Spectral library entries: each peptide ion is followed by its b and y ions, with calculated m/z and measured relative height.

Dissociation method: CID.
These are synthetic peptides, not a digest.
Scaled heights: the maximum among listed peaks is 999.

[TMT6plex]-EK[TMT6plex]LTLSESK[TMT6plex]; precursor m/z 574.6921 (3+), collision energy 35
188.6415	10	y1++
359.2128	300	b1
376.2757	160	y1
415.2810	330	b3++
463.3078	519	y2
465.8049	999	b4++
503.8027	30	y7++
522.3469	729	b5++
592.3503	190	y3
630.3842	559	b7++
673.9002	160	b8++
679.3824	759	y4
682.4317	450	y8++
716.4707	30	b2
792.4664	320	y5
829.5547	30	b3
893.5141	170	y6
930.6024	40	b4
1006.5982	60	y7
1043.6865	20	b5
1130.7185	10	b6
1259.7611	20	b7

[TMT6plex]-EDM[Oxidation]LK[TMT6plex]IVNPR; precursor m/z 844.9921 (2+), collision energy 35
272.1717	159	y2
359.2128	136	b1
386.2146	148	y3
474.2397	783	b2
478.3161	34	y6++
485.2831	125	y4
534.8582	45	y7++
546.3122	23	b5++
598.3671	170	y5
602.8542	34	b6++
608.3759	999	y8++
621.2751	79	b3
652.3884	68	b7++
665.8893	465	y9++
709.4099	227	b8++
734.3592	295	b4
757.9363	114	b9++
955.6250	114	y6
1068.7091	91	y7
1091.6171	91	b5
1204.7012	68	b6
1215.7445	386	y8
1303.7695	125	b7
1330.7714	91	y9
1417.8125	204	b8
1514.8652	23	b9

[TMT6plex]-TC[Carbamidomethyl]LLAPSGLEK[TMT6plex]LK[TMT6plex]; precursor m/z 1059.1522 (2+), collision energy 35
331.2179	20	b1
376.2757	50	y1
489.3598	20	y2
491.2485	110	b2
604.3326	230	b3
665.4290	60	y8++
700.9475	60	y9++
717.4167	430	b4
757.4895	10	y10++
788.4538	609	b5
814.0316	10	y11++
814.9760	60	b11++
846.6177	100	y3
871.5179	90	b12++
885.5065	10	b6
894.0469	50	y12++
972.5386	30	b7
975.6603	40	y4
1029.5601	20	b8
1088.7444	20	y5
1142.6440	30	b9
1145.7659	60	y6
1232.7979	50	y7
1271.6866	70	b10
1329.8506	999	y8
1400.8877	300	y9
1513.9718	130	y10
1627.0559	30	y11
1628.9446	40	b11
1742.0287	50	b12
1787.0865	30	y12

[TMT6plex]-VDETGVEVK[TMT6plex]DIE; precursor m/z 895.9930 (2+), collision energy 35
329.2386	30	b1
376.1714	10	y3
444.2656	120	b2
573.3082	60	b3
674.3558	40	b4
708.4109	140	b9++
731.3773	40	b5
733.4293	60	y4
765.9244	999	b10++
822.4664	180	b11++
830.4457	170	b6
832.4977	280	y5
959.4883	70	b7
961.5403	50	y6
1058.5568	30	b8
1060.6088	10	y7
1117.6302	60	y8
1218.6779	70	y9
1347.7205	80	y10
1462.7474	40	y11

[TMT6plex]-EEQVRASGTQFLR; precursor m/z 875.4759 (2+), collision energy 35
359.2128	75	b1
435.2714	15	y3
488.2554	119	b2
563.3300	30	y4
616.3140	89	b3
631.8518	388	y11++
658.3438	104	b10++
664.3777	30	y5
696.3731	999	y12++
715.3824	75	b4
721.3992	60	y6
731.8781	104	b11++
788.4200	462	b12++
808.4312	89	y7
879.4683	89	y8
942.5206	30	b6
1029.5526	30	b7
1035.5695	15	y9
1086.5741	15	b8
1187.6218	15	b9
1262.6964	45	y11
1315.6804	30	b10
1391.7390	30	y12
1462.7488	30	b11
1575.8329	224	b12

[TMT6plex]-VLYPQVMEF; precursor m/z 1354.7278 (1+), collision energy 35
442.3227	280	b2
605.3860	999	b3
653.2963	10	y5
702.4388	30	b4
750.3491	350	y6
830.4974	350	b5
913.4124	160	y7
929.5658	629	b6
1026.4965	50	y8
1060.6062	519	b7
1189.6488	859	b8

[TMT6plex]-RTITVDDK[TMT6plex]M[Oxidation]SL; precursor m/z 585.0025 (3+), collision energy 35
219.1339	10	y2
244.1631	20	b2++
300.7052	20	b3++
351.2290	30	b4++
386.2713	70	b1
400.7632	30	b5++
458.2767	779	b6++
477.2442	20	y6++
515.7902	999	b7++
526.7784	150	y7++
577.3022	70	y8++
600.4031	30	b3
684.3681	50	y10++
694.4191	80	b8++
701.4507	20	b4
723.4272	210	y4
767.9368	100	b9++
800.5192	380	b5
811.4528	10	b10++
838.4542	160	y5
915.5461	20	b6
953.4811	20	y6
1030.5730	30	b7

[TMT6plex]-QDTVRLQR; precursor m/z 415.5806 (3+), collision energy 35
175.1190	60	y1
286.6850	10	y4++
303.1775	30	y2
336.2192	20	y5++
358.2288	40	b1
386.7430	999	y6++
444.2565	20	y7++
471.7821	20	b6++
473.2557	430	b2
535.8114	150	b7++
574.3034	70	b3
673.3718	10	b4

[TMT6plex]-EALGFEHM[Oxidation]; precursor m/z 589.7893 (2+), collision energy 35
303.1122	143	y2
359.2128	29	b1
507.2663	999	b7++
543.3340	57	b3
600.3555	57	b4
636.2446	29	y5
747.4238	143	b5
876.4664	628	b6
1013.5254	86	b7

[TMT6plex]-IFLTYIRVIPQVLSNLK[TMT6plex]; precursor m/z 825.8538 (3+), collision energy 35
343.2543	20	b1
376.2757	40	y1
489.3598	30	y2
490.3227	20	b2
568.8551	20	b7++
603.4027	30	y3
618.3893	40	b8++
674.9313	40	b9++
690.4348	40	y4
704.4544	10	b4
787.4870	30	b11++
803.5188	40	y5
805.0217	999	y12++
837.0212	20	b12++
867.5178	10	b5
886.5534	20	y13++
893.5632	30	b13++
902.5872	10	y6
937.0793	50	y14++
994.1007	50	b15++
1050.6428	10	b16++
1067.1534	70	y16++
1127.6986	80	y8
1348.8555	20	b9

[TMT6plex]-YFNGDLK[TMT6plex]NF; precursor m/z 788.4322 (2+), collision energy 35
393.2336	220	b1
540.3019	140	b2
592.3191	10	y8++
637.3871	120	y3
648.8713	450	b7++
654.3448	140	b3
705.8927	599	b8++
711.3663	100	b4
750.4711	989	y4
826.3933	999	b5
865.4981	50	y5
922.5195	160	y6
939.4774	80	b6
1036.5625	210	y7
1183.6309	290	y8

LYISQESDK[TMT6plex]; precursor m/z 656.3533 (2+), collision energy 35
277.1547	390	b2
376.2757	300	y1
390.2387	150	b3
418.2216	60	y5++
461.7376	100	y6++
477.2708	90	b4
491.3027	290	y2
518.2796	440	y7++
578.3347	949	y3
599.8113	90	y8++
605.3293	290	b5
707.3773	999	y4
734.3719	260	b6
821.4039	70	b7
835.4359	290	y5
922.4679	959	y6
936.4309	110	b8
1035.5520	200	y7

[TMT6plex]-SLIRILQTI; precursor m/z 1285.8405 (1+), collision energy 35
430.2863	212	b2
543.3704	437	b3
699.4715	487	b4
743.4774	75	y6
812.5555	112	b5
856.5615	100	y7
925.6396	400	b6
969.6455	212	y8
1053.6982	337	b7
1154.7458	999	b8